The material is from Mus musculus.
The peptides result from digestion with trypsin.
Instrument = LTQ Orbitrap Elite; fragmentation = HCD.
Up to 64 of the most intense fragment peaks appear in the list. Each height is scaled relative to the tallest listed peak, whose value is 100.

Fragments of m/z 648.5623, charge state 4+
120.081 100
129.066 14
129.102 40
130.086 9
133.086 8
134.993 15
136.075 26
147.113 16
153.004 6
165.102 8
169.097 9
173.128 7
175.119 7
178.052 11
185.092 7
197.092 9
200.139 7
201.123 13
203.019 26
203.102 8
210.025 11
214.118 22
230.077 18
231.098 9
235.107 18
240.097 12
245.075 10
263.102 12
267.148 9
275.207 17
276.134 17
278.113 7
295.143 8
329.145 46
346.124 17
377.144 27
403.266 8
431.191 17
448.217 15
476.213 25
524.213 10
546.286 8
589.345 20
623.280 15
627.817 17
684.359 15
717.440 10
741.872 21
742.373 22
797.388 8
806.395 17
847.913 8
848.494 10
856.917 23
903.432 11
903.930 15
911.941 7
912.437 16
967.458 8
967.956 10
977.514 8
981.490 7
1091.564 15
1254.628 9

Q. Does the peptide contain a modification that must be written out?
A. The answer is no.

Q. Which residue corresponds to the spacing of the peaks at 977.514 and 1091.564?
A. The peaks are 114.050 apart, matching asparagine (N) with residue mass 114.043.

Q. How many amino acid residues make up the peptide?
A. Peptide length = 20 residues.

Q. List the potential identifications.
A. VNDFFQQTEDLYNEMKWQKK
Reliability: firm, 99%

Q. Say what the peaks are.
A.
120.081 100 imm. F
129.066 14 unassigned
129.102 40 y1-H2O
130.086 9 y1-NH3
133.086 8 unassigned
134.993 15 unassigned
136.075 26 imm. Y
147.113 16 y1
153.004 6 unassigned
165.102 8 unassigned
169.097 9 unassigned
173.128 7 unassigned
175.119 7 unassigned
178.052 11 unassigned
185.092 7 unassigned
197.092 9 b2-NH3
200.139 7 unassigned
201.123 13 unassigned
203.019 26 unassigned
203.102 8 internal TE-CO
210.025 11 unassigned
214.118 22 b2
230.077 18 internal ND
231.098 9 internal TE
235.107 18 internal DF-CO
240.097 12 unassigned
245.075 10 internal ED
263.102 12 internal DF
267.148 9 internal FF-CO
275.207 17 y2
276.134 17 internal FQ
278.113 7 internal YN
295.143 8 internal FF
329.145 46 b3
346.124 17 internal TED
377.144 27 internal NDF
403.266 8 y3
431.191 17 unassigned
448.217 15 a4
476.213 25 b4
524.213 10 internal NDFF
546.286 8 y8++
589.345 20 y4
623.280 15 b5
627.817 17 y9++
684.359 15 y10++
717.440 10 y5
741.872 21 y11++
742.373 22 y11++ isotope
797.388 8 y12-H2O++
806.395 17 y12++
847.913 8 y13-H2O++
848.494 10 unassigned
856.917 23 y13++
903.432 11 unassigned
903.930 15 unassigned
911.941 7 y14-H2O++
912.437 16 y14-NH3++
967.458 8 unassigned
967.956 10 unassigned
977.514 8 y7
981.490 7 unassigned
1091.564 15 y8
1254.628 9 y9

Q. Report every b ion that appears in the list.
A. b2, b3, b4 and b5.

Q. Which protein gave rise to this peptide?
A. Inositol 1,4,5-trisphosphate-gated calcium channel ITPR2 (Itpr2, Q9Z329), residues 2193 to 2212.